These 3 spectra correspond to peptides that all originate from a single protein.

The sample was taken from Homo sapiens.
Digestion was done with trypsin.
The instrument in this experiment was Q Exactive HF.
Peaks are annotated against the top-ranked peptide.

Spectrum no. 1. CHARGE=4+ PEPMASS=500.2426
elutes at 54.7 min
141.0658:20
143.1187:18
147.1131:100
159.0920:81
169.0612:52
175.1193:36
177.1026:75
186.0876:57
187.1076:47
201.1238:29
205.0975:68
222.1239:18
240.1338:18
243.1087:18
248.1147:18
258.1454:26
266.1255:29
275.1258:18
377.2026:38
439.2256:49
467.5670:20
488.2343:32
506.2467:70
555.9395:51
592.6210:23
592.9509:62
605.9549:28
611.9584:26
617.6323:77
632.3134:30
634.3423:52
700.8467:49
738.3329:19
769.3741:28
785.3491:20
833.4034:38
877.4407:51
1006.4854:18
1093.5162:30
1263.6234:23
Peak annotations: y1 +K (147.1131), y3 +TE (377.2026), y4 +E (506.2467), y5 +K (634.3423), y7 +GW (877.4407), y7(2+) (439.2256), y8 +E (1006.4854), y9 +S (1093.5162), y11 +GL (1263.6234), y11(2+) (632.3134), y12(2+) +H (700.8467), y12(3+) (467.5670), y13(2+) +H (769.3741), y15(2+) +GA (833.4034), y15(3+) (555.9395), y17(3+) +GQ (617.6323), b2 +FG (205.0975), y2-18 (258.1454), y4-18 (488.2343), a2 (177.1026), GQ internal (186.0876), LS internal (201.1238), GQG internal (243.1087), GAH internal (266.1255), HH internal (275.1258), W immonium (159.0920)
Peptide call: FGQGAHHGLSEGWKETEK
Chance of being right: 99%

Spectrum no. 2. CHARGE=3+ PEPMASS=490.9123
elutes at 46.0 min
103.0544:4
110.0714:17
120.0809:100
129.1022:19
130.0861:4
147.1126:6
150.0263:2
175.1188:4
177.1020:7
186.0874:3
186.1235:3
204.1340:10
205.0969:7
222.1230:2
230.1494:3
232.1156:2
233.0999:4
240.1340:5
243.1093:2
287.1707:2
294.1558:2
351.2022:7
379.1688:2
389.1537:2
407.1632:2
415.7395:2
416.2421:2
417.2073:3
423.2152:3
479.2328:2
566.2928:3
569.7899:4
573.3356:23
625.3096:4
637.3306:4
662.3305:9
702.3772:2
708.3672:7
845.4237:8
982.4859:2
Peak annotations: y1 +K (147.1126), y2 +G (204.1340), y3 +F (351.2022), y4(2+) +Q (240.1340), y5 +S (566.2928), y6 +A (637.3306), y7 +A (708.3672), y8 +H (845.4237), y8(2+) (423.2152), y9 +H (982.4859), y11(2+) +GV (569.7899), y13(2+) +GQ (662.3305), b2 +FG (205.0969), y1-18 (129.1022), y1-17 (130.0861), y2-18 (186.1235), y12-17(2+) (625.3096), a2 (177.1020), GQ internal (186.0874), GQG internal (243.1093), GVH internal (294.1558), H immonium (110.0714), F immonium (120.0809)
Peptide call: FGQGVHHAASQFGK
Chance of being right: 99%

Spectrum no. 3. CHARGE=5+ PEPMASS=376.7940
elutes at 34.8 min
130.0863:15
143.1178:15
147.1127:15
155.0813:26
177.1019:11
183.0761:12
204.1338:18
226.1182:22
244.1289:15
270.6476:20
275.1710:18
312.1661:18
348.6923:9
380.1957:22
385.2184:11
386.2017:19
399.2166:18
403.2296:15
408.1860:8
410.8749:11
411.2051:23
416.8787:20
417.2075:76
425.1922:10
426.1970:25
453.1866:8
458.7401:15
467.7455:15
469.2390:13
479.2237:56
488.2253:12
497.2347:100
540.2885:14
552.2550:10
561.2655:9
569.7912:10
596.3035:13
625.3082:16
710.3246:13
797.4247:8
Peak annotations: y1 +K (147.1127), y2 +G (204.1338), y3 +A (275.1710), y4 +Q (403.2296), y5 +H (540.2885), y5(2+) (270.6476), y7(2+) +GV (348.6923), y8 +T (797.4247), y8(2+) (399.2166), y9(2+) +H (467.7455), y9(3+) (312.1661), y11(2+) +GF (569.7912), y11(3+) (380.1957), y1-17 (130.0863), y4-18 (385.2184), y4-17 (386.2017), y9-18(2+) (458.7401), y12-17(2+) (625.3082), b2-18 (183.0761), b4-18 (426.1970), b5-18 (497.2347), b6-18 (596.3035), DK internal (244.1289)
Peptide call: EADKAVQGFHTGVHQAGK
Chance of being right: 99%

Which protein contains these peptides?
Suprabasin (SBSN, Q6UWP8).

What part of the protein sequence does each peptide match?
FGQGAHHGLSEGWKETEK (206-223), FGQGVHHAASQFGK (350-363), EADKAVQGFHTGVHQAGK (472-489).

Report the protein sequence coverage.
The coverage comes to 50 of 590 residues, or 8%.